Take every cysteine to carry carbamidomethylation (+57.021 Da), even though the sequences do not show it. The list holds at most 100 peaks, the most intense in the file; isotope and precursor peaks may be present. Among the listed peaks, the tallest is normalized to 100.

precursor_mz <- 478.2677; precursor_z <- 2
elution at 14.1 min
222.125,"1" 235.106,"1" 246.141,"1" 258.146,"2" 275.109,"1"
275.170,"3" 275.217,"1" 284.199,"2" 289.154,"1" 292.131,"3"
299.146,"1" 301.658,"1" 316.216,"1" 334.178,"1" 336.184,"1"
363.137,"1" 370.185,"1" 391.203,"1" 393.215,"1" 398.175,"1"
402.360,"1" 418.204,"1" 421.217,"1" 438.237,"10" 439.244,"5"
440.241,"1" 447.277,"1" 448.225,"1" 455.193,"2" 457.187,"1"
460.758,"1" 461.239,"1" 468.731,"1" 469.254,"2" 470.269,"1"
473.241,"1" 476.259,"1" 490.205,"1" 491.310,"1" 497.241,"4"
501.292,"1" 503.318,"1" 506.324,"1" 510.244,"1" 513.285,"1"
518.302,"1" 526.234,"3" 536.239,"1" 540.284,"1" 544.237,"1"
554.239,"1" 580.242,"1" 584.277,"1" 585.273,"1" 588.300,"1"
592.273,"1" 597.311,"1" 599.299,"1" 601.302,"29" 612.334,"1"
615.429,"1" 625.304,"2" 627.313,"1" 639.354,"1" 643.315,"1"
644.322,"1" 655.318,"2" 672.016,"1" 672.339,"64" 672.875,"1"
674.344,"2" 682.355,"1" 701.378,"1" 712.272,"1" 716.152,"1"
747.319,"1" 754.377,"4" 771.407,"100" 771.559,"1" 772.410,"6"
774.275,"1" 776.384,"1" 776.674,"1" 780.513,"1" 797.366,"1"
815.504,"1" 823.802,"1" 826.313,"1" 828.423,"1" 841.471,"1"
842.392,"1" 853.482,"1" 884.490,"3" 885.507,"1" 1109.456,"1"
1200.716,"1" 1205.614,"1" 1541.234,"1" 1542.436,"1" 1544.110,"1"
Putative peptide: AIVAYYQK
Match confidence: 85%
Alternative assignments: ALVAYYQK, 15%
The I/L forms fit the peaks equally well.
Modifications: none
Chemical formula: C46H70N10O12
Precursor error: +3.5 ppm
Stretches of unproven order: Q7-K8
Assignments for the first candidate:
- 771.407: y6
- 672.339: y5
- 601.302: y4
- 438.237: y3
- 772.410: y6 M+1
- 439.244: y3 M+1
- 754.377: y6-NH3
- 497.241: internal-VAYY
- 526.234: internal-AYYQ
- 275.170: y2
- 884.490: y7
- 292.131: internal-YQ
- 258.146: y2-NH3
- 655.318: y5-NH3
- 284.199: b3
- 455.193: internal-YYQ
- 584.277: y4-NH3
- 334.178: internal-VAY
- 398.175: internal-AYY
- 518.302: b5

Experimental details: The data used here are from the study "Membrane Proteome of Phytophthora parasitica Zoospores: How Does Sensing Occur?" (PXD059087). Taxonomy: Phytophthora nicotianae. The sample: material: zoospore flagella membrane fraction; time: zoospore stage; medium: V8 liquid medium, then 2% water agar for 7 days, zoospores released in water; extract: membrane-enriched (Mem-PER), SDS-PAGE gel band in-gel tryptic digest. Protein digestion was performed with trypsin. The mass spectrometer was timsTOF Pro.